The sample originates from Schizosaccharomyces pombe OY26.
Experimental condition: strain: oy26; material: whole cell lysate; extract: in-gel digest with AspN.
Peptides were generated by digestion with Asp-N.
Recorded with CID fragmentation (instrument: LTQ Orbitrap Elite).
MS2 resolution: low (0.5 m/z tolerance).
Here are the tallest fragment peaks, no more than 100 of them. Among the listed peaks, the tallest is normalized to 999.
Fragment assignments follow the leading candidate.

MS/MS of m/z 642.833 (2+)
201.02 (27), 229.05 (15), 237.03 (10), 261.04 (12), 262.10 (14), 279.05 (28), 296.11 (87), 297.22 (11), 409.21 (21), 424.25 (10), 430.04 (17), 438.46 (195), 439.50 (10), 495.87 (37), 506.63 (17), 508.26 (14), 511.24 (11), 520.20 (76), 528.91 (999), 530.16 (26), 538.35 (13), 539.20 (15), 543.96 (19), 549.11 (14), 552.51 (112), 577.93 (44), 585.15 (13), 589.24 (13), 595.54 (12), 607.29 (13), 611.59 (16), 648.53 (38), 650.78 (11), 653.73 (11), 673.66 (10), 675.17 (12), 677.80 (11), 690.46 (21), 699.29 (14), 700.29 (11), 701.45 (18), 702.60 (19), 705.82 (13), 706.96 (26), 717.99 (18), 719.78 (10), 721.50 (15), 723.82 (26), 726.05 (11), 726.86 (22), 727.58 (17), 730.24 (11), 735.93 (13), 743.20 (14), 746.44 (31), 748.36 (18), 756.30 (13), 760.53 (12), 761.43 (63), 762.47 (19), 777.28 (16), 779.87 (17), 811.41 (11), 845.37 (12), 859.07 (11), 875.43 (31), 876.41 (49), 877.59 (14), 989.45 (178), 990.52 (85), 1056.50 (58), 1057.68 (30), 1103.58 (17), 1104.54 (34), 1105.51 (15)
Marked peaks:
m/z 296.11: y2 +NY
m/z 409.21: y3 +I
m/z 746.44: y6 +THV
m/z 1056.50: y9 +PNV
m/z 528.91: y9++
m/z 876.41: b8
m/z 438.46: b8++
m/z 989.45: b9 +I
m/z 552.51: b10++ +N
m/z 279.05: y2-NH3
m/z 201.02: a2
m/z 877.59: b8 M+1
m/z 990.52: b9 M+1
m/z 1057.68: y9 M+1
First choice: DIPNVTHVINY
P(correct): 99%
Molecular formula: C58H89N15O18
Theoretical neutral mass: 1283.6510 Da
Share of listed intensity explained: 63%
Bond coverage: 5 of 10
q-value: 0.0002
Source protein: ATP-dependent RNA helicase ded1 (ded1, O13370)
Species: Schizosaccharomyces pombe
Stretches of unproven order: D1-I2, P3-V5, T6-V8